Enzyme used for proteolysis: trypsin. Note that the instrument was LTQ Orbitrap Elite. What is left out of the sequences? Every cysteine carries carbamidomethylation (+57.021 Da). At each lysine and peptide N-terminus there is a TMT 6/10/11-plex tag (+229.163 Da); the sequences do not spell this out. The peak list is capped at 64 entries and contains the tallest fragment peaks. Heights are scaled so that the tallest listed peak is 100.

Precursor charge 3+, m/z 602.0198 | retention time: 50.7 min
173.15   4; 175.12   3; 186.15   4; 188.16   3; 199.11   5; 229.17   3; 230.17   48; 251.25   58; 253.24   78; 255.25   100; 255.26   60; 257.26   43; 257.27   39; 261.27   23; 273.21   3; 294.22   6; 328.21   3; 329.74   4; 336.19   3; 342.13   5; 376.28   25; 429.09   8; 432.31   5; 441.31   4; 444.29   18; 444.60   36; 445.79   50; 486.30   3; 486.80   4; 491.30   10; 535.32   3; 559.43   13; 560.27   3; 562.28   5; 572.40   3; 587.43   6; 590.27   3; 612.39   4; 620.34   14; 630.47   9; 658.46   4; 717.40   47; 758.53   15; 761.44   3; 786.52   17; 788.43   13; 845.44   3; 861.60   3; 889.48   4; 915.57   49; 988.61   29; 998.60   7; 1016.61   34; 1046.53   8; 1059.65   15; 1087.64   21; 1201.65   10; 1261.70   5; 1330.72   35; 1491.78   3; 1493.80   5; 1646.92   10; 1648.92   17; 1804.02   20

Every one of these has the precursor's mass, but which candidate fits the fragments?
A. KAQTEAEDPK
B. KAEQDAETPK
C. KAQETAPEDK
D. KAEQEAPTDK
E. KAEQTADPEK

Choose C, KAQETAPEDK.

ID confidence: 99%
Marked peaks:
| m/z | ion |
|---|---|
| 230.17 | cleaved tag |
| 294.22 | b1++ |
| 329.74 | b2++ |
| 342.13 | int PED |
| 376.28 | y1 |
| 491.30 | y2 |
| 535.32 | b6-H2O++ |
| 559.43 | a1 |
| 587.43 | b1 |
| 620.34 | y3 |
| 630.47 | a2 |
| 658.46 | b2 |
| 717.40 | y4 |
| 758.53 | a3 |
| 786.52 | b3 |
| 788.43 | y5 |
| 889.48 | y6 |
| 915.57 | b4 |
| 998.60 | b5-H2O |
| 1016.61 | b5 |
| 1059.65 | a6 |
| 1087.64 | b6 |